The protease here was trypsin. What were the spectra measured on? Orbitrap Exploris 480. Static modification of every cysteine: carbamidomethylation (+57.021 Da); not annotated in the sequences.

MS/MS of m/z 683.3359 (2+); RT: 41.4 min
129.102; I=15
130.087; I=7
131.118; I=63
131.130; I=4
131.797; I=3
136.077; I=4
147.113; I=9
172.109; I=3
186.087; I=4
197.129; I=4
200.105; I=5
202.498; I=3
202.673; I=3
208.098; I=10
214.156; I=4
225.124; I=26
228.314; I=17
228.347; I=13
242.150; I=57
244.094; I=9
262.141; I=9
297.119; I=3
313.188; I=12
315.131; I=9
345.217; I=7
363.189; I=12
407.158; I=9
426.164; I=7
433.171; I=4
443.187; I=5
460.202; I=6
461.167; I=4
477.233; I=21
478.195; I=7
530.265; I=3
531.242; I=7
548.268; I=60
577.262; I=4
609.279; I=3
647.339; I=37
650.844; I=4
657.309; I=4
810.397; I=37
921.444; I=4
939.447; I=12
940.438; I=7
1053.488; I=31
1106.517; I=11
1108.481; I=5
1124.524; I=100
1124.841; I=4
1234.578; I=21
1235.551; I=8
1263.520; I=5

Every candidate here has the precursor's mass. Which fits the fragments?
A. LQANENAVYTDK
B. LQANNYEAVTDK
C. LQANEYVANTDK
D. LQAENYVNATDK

LQANEYVANTDK (C).

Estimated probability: 0.99
Peak identities:
* 129.102 = y1-H2O
* 130.087 = y1-NH3
* 136.077 = imm(Y)
* 147.113 = y1
* 172.109 = internal-QA-CO
* 186.087 = internal-AN
* 200.105 = internal-QA
* 214.156 = a2
* 225.124 = b2-NH3
* 242.150 = b2
* 244.094 = internal-NE
* 262.141 = y2
* 297.119 = internal-ANE-H2O
* 313.188 = b3
* 315.131 = internal-ANE
* 363.189 = y3
* 407.158 = internal-NEY
* 443.187 = internal-QANE
* 460.202 = y4-NH3
* 477.233 = y4
* 478.195 = internal-ANEY
* 531.242 = y5-NH3
* 548.268 = y5
* 647.339 = y6
* 810.397 = y7
* 939.447 = y8
* 1053.488 = y9
* 1106.517 = y10-H2O
* 1124.524 = y10
* 1234.578 = y11-H2O
* 1235.551 = y11-NH3